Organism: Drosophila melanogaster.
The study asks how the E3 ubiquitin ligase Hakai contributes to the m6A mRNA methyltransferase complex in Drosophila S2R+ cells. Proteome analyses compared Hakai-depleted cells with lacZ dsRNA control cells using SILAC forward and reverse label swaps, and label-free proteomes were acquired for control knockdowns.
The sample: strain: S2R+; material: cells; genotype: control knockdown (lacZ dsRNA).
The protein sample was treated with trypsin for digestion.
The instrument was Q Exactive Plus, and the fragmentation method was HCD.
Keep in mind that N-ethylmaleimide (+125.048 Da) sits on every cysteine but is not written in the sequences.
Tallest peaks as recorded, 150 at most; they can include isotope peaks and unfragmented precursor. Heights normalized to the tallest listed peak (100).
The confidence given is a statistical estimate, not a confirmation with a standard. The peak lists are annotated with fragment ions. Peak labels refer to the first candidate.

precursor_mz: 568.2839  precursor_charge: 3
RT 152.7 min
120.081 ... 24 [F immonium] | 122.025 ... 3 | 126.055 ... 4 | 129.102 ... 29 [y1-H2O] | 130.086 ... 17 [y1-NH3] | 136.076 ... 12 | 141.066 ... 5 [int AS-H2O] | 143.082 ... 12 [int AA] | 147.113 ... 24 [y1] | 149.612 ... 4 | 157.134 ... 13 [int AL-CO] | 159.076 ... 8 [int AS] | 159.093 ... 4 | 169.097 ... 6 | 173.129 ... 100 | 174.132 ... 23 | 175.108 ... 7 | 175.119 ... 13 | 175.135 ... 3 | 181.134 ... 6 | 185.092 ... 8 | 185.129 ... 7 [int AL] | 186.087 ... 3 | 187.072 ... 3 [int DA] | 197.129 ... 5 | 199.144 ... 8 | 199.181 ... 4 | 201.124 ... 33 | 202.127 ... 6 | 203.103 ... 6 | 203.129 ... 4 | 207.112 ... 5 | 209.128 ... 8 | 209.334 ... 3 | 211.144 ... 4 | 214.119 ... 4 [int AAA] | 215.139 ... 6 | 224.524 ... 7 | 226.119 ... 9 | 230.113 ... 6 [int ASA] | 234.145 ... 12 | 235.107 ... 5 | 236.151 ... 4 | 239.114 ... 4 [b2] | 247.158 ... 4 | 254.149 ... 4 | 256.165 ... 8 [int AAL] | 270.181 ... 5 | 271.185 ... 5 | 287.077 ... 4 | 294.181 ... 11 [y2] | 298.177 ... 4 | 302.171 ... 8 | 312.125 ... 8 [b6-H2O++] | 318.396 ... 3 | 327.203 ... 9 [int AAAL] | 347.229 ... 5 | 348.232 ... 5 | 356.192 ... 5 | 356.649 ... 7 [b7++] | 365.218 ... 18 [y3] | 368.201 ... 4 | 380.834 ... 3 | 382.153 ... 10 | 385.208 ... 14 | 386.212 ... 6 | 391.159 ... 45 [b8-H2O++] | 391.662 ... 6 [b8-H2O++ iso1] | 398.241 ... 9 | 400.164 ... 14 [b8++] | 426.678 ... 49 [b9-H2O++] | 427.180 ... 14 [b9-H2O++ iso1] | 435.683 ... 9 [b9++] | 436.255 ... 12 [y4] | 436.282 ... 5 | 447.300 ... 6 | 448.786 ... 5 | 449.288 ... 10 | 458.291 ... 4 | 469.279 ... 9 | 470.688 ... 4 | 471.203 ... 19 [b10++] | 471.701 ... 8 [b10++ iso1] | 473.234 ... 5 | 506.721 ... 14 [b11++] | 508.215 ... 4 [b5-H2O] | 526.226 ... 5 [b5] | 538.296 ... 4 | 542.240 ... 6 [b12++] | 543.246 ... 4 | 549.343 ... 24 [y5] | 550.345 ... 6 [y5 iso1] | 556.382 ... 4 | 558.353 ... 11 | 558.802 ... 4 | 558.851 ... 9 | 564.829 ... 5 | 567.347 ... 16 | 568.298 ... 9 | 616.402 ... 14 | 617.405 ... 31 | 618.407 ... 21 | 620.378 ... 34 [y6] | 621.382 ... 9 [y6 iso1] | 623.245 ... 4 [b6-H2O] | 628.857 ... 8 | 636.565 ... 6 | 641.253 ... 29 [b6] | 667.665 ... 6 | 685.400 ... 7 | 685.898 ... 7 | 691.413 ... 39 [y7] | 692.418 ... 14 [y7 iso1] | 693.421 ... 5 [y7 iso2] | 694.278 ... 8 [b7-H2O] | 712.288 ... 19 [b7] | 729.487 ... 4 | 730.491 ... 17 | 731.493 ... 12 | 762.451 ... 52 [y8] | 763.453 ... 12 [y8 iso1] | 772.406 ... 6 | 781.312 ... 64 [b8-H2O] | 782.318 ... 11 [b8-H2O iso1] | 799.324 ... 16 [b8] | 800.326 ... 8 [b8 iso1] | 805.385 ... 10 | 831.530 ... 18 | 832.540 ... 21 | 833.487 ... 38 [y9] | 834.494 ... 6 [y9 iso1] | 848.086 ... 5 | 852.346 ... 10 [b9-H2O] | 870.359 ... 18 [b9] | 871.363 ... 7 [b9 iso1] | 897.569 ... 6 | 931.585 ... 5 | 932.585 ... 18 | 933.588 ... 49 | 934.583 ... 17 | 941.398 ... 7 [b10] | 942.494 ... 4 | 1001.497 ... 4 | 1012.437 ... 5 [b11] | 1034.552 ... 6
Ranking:
- HTDATDASAAAAALAAFK (confidence 0.99)
Modifications: none; Molecular formula: C73H115N21O26; Calculated monoisotopic mass: 1701.8322 Da; Precursor mass error: -1.4 ppm; Bonds covered: 14 of 17; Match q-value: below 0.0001; Protein match: Uncharacterized protein, isoform H (Dmel\CG7518, Q9VG05); Location: 1035-1052; Taxon: Drosophila melanogaster; Measured neutral mass: 1701.830 Da; Residues the ladder does not order: H1-T2, D3-T5